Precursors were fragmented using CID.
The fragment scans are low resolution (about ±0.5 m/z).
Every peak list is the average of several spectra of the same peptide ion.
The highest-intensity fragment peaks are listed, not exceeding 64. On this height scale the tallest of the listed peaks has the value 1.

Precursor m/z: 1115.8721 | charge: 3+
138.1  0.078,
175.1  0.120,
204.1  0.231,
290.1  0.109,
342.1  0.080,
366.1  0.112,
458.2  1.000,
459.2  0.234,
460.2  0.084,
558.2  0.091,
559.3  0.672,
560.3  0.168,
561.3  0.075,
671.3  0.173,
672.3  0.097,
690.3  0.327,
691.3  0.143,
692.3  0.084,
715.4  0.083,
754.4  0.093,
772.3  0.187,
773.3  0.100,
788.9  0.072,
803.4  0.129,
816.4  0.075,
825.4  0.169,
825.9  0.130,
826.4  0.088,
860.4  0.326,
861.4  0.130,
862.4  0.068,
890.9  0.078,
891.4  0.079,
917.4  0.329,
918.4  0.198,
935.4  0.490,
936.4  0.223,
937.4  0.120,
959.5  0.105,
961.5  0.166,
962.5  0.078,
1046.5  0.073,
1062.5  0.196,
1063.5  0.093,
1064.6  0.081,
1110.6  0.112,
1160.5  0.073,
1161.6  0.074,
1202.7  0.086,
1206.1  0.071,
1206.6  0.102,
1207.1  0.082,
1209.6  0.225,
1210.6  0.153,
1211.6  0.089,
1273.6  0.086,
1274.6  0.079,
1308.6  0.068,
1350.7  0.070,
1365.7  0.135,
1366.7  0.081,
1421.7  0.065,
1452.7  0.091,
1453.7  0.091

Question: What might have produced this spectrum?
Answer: SPEDELTYPQLFTAGMLSGVFTTGIMTPGER [firm]

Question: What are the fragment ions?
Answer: 175.1: y1 | 458.2: y4 | 459.2: y4 isotope | 558.2: b5 | 559.3: y5 | 560.3: y5 isotope | 671.3: b6 | 690.3: y6 | 691.3: y6 isotope | 754.4: b7-H2O | 772.3: b7 | 773.3: b7 isotope | 803.4: y7 | 816.4: b15-H2O^2 | 825.4: b15^2 | 860.4: y8 | 861.4: y8 isotope | 891.4: b16^2 | 917.4: b8-H2O | 918.4: b8-H2O isotope | 935.4: b8 | 936.4: b8 isotope | 961.5: y9 | 962.5: y9 isotope | 1062.5: y10 | 1063.5: y10 isotope | 1160.5: b10 | 1206.6: y23^2 | 1209.6: y11 | 1210.6: y11 isotope | 1273.6: b11 | 1274.6: b11 isotope | 1308.6: y12 | 1365.7: y13 | 1366.7: y13 isotope | 1452.7: y14 | 1453.7: y14 isotope

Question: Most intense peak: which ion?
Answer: The peak at m/z 458.2 is y4: the last 4 residues (PGER), charge 1+.